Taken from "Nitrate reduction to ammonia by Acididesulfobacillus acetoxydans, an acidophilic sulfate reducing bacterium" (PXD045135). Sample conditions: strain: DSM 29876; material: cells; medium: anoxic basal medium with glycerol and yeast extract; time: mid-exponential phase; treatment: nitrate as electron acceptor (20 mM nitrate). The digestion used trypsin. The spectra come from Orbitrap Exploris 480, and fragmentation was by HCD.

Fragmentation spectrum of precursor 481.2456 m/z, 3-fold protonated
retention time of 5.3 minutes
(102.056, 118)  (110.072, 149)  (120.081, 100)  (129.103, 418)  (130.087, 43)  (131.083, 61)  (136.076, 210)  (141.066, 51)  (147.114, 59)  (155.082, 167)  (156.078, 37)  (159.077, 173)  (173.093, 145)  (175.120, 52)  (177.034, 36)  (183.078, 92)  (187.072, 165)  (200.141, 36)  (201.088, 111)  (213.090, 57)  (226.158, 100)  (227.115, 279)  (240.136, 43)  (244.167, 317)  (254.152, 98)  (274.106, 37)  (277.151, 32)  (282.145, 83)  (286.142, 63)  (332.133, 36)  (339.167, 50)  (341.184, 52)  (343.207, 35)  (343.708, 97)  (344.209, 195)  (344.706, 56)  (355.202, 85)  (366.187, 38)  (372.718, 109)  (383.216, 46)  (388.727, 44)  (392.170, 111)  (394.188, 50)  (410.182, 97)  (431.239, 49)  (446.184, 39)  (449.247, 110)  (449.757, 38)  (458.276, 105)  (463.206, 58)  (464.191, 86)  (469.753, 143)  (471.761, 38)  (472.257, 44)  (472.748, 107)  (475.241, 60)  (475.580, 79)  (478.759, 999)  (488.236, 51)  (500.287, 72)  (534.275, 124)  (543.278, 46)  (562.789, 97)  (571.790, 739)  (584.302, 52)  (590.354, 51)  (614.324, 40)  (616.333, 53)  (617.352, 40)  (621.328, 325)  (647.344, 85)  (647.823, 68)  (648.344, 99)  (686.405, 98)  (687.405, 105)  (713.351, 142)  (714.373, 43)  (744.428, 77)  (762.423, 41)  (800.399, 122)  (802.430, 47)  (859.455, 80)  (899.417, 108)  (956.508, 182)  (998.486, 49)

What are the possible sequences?
EAVGEPDKKDEPK (almost certain)

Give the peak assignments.
478.759: y8++
571.790: y10++
129.103: y1-H2O
621.328: y11++
244.167: y2
956.508: y8
159.077: int. GE-CO
187.072: int. GE
173.093: a2
469.753: y8-H2O++
713.351: int. PDKKDE
534.275: y9-H2O++
102.056: a1
201.088: b2
372.718: y6++
226.158: y2-H2O
562.789: y10-H2O++
183.078: b2-H2O
355.202: y3-H2O
282.145: b3-H2O
859.455: y7
475.580: p-H2O+++ 13C
744.428: y6
286.142: int. VGE
475.241: p-H2O+++
147.114: y1
213.090: int. PD
616.333: y5
584.302: int. PDKKD
341.184: int. PDK
488.236: y4
339.167: b4-H2O
543.278: y9++
130.087: y1-NH3